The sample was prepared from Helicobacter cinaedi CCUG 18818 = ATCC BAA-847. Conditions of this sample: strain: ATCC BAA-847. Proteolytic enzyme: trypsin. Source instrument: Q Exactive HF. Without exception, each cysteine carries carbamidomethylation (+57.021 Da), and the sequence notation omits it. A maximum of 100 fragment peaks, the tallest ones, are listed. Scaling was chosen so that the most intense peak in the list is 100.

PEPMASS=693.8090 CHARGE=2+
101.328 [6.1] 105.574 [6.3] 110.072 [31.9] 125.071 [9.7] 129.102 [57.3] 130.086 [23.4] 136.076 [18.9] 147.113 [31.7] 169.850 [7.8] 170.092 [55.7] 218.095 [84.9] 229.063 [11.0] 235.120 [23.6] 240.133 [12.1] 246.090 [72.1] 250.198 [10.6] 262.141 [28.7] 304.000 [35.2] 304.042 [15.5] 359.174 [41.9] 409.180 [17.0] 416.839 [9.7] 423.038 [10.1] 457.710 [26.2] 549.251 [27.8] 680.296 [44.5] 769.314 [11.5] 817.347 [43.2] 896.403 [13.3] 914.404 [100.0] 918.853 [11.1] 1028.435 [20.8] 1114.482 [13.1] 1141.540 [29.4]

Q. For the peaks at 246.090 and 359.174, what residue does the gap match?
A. Gap: 113.084 | Match: leucine or isoleucine (L/I) | Residue mass: 113.084

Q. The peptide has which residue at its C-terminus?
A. K, lysine.

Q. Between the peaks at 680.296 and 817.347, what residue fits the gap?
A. The spacing of 137.051 matches histidine (H), whose residue mass is 137.059.

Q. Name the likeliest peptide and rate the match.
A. NMLNPHMSAEDK (confident)

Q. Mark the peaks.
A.
ion	m/z
y1	147.11
y2	262.14
y5	549.25
y6	680.30
y7	817.35
y7++	409.18
y8	914.40
y8++	457.71
y9	1028.44
y10	1141.54
b2	246.09
b3	359.17
y1-H2O	129.10
y1-NH3	130.09
y8-H2O	896.40
b2-NH3	229.06
a2	218.10
int. PH	235.12
imm(H)	110.07

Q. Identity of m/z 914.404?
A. The peak at m/z 914.404 is the ion y8, which here means the last 8 residues (PHMSAEDK), charge 1+.